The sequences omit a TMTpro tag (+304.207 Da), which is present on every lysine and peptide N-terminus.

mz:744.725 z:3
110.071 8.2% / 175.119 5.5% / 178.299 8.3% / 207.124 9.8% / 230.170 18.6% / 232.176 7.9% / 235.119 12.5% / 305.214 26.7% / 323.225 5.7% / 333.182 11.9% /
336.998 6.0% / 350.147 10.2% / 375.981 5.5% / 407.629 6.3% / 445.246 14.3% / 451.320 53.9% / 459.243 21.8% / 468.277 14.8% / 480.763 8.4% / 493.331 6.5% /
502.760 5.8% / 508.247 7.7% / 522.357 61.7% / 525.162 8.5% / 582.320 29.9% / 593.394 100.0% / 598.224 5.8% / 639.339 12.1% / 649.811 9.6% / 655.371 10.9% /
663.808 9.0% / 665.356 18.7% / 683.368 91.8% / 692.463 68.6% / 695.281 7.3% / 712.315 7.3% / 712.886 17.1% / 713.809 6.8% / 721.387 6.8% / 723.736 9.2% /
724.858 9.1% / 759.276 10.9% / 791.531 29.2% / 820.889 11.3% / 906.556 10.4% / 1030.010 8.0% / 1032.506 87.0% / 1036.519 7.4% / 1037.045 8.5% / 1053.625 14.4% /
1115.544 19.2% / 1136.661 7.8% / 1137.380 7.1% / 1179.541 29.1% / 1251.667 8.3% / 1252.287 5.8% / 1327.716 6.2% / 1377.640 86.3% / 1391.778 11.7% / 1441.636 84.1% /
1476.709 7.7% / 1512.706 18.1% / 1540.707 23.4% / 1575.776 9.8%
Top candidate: YNTPHDM[+15.9949]FDVVAAK
How sure: 99%
PTMs: oxidation on M7 | Theoretical neutral mass: 2231.1542 Da | Explained intensity: 79% | Cleavages seen: 12 of 13 | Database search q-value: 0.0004 | Protein: Nebulin (Neb, A0A571BF58) | Residues: 1132-1145
Ion assignments: 110.071: imm(H) | 207.124: internal PH-CO | 235.119: internal PH | 305.214: cleaved tag | 350.147: internal PHD | 451.320: y_1 | 459.243: b_5^2 | 468.277: b_1 | 508.247: b_6-NH3^2 | 522.357: y_2 | 525.162: internal DM[+15.9949]FD | 582.320: b_2 | 593.394: y_3 | 655.371: a_3 | 663.808: b_8^2 | 665.356: b_3-H2O | 683.368: b_3 | 692.463: y_4 | 712.315: b_9-H2O^2 | 759.276: internal PHDM[+15.9949]FD | 791.531: y_5 | 906.556: y_6 | 1032.506: b_6 | 1053.625: y_7 | 1115.544: b_7-CH4SO | 1136.661: y_8-CH4SO | 1179.541: b_7 | 1377.640: b_9-CH4SO | 1441.636: b_9 | 1476.709: b_10-CH4SO | 1512.706: a_10 | 1540.707: b_10 | 1575.776: b_11-CH4SO

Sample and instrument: Taxonomy: Mus musculus. Sample details: strain: C57BL/6J; genotype: wild type; mixed in run: ages 6, 15, 24 and 30 months. The peptides come from proteins digested with trypsin. Mass spectrometer: Orbitrap Fusion Lumos.